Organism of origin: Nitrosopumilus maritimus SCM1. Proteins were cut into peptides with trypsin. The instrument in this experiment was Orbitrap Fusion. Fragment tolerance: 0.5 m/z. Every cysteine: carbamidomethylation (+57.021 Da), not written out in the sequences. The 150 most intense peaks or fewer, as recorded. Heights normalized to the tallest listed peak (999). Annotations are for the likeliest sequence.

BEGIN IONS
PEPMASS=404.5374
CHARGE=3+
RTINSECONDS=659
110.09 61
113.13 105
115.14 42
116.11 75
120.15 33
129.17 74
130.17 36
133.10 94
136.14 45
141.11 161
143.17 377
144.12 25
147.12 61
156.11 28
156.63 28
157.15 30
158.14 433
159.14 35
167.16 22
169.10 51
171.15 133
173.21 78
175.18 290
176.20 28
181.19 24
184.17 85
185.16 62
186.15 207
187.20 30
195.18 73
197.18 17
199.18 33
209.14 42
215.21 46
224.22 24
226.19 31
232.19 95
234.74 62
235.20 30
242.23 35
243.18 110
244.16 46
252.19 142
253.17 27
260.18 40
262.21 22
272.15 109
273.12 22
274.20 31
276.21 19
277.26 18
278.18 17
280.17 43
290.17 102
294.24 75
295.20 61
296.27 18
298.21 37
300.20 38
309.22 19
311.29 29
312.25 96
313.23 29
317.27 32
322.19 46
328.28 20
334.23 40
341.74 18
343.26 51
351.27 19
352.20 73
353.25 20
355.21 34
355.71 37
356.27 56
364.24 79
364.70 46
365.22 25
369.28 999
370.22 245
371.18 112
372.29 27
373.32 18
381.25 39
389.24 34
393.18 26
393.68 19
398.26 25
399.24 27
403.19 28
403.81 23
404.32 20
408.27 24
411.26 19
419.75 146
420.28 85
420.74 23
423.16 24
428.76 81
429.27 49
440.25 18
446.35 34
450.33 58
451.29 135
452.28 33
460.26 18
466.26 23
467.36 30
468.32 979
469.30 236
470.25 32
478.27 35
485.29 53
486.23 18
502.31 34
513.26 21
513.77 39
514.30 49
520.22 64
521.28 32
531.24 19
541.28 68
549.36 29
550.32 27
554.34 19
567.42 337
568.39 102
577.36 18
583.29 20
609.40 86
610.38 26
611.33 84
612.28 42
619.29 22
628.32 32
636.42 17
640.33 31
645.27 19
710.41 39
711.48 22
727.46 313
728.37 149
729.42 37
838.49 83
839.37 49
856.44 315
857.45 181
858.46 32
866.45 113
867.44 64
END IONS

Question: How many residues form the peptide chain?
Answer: Peptide length = 11 residues.

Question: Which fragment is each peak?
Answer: 175.18 is y1, 312.25 is y2, 369.28 is y3, 468.32 is y4, 567.42 is y5, 727.46 is y6, 856.44 is y7, 428.76 is y7^2, 186.15 is b2, 356.27 is b4, 838.49 is y7-H2O, 419.75 is y7-H2O^2, 158.14 is a2, 215.21 is a3, 243.18 is b3 or b5^2, 110.09 is Imm-H, 370.22 is y3 iso1, 469.30 is y4 iso1, 568.39 is y5 iso1, 728.37 is y6 iso1, 839.37 is y7-H2O iso1, 857.45 is y7 iso1

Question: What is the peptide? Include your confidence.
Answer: NAGIECVVGHR
Estimated probability: 99%

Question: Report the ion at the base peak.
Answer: The annotation at m/z 369.28 is y3, which stands for the last 3 residues (GHR), charge 1+.